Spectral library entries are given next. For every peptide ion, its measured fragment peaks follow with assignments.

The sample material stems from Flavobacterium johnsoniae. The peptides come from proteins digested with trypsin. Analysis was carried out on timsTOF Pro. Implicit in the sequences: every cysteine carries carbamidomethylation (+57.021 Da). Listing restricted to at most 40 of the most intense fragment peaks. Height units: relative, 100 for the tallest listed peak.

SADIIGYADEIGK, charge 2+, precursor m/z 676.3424
229.117	2	int(DI)
274.102	32	b3
317.216	3	y3
359.190	18	a4
361.199	3	?
369.174	2	b4-H2O
387.185	40	b4
390.196	3	?
427.711	2	?
444.215	3	?
446.256	4	y4
447.267	2	?
466.167	2	?
472.276	5	a5
500.271	6	b5
502.230	3	?
506.233	4	?
536.205	2	?
561.288	3	y5
562.289	3	?
587.321	2	?
604.267	4	?
623.302	2	?
632.326	13	y6
650.296	2	?
667.819	2	precursor-NH3(2+)
686.328	2	?
717.341	2	?
762.364	2	?
771.127	2	?
795.389	17	y7
819.385	4	?
852.410	100	y8
853.392	3	?
856.428	2	?
863.500	2	?
879.393	2	?
965.494	50	y9
967.483	2	?
1078.575	9	y10
Match probability: 99%